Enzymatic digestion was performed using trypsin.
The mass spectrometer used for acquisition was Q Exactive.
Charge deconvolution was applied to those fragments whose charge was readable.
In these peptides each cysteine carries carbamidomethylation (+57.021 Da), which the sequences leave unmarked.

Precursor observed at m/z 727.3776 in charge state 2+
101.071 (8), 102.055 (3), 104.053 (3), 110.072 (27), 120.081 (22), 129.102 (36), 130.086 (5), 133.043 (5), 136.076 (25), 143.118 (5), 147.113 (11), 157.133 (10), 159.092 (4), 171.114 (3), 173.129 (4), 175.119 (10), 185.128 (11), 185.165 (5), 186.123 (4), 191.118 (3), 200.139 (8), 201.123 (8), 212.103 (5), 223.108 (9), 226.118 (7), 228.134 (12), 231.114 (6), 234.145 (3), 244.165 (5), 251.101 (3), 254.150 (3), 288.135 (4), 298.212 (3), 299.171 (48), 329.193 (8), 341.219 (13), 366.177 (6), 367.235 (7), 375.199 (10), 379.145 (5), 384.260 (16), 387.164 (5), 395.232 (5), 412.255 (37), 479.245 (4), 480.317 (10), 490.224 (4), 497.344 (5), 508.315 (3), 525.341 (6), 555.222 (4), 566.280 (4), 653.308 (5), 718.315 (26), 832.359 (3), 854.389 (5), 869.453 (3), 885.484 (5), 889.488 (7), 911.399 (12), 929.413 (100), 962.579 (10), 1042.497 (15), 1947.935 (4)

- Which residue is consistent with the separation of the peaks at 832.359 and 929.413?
  The residue matching the gap of 97.054 is proline (P), residue mass 97.053.

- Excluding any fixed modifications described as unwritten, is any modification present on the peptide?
  No, nothing to report.

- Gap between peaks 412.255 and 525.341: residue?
  The separation is 113.086, consistent with leucine or isoleucine (L/I) at residue mass 113.084.

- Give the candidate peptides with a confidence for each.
  ALNLLPNPMDGGNK (99%)

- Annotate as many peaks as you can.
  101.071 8 n/a
102.055 3 n/a
104.053 3 imm. M
110.072 27 n/a
120.081 22 n/a
129.102 36 y1-H2O
130.086 5 y1-NH3
133.043 5 n/a
136.076 25 n/a
143.118 5 n/a
147.113 11 y1
157.133 10 a2
159.092 4 n/a
171.114 3 n/a
173.129 4 n/a
175.119 10 n/a
185.128 11 b2
185.165 5 n/a
186.123 4 n/a
191.118 3 n/a
200.139 8 int(LN-CO)
201.123 8 n/a
212.103 5 int(PN)
223.108 9 n/a
226.118 7 n/a
228.134 12 int(LN)
231.114 6 n/a
234.145 3 n/a
244.165 5 n/a
251.101 3 n/a
254.150 3 n/a
288.135 4 n/a
298.212 3 n/a
299.171 48 b3
329.193 8 n/a
341.219 13 int(LNL)
366.177 6 n/a
367.235 7 n/a
375.199 10 y4
379.145 5 n/a
384.260 16 a4
387.164 5 n/a
395.232 5 b4-NH3
412.255 37 b4
479.245 4 n/a
480.317 10 n/a
490.224 4 y5
497.344 5 a5
508.315 3 b5-NH3
525.341 6 b5
555.222 4 int(PNPMD)
566.280 4 n/a
653.308 5 n/a
718.315 26 y7
832.359 3 y8
854.389 5 n/a
869.453 3 n/a
885.484 5 n/a
889.488 7 n/a
911.399 12 y9-H2O
929.413 100 y9
962.579 10 n/a
1042.497 15 y10
1947.935 4 n/a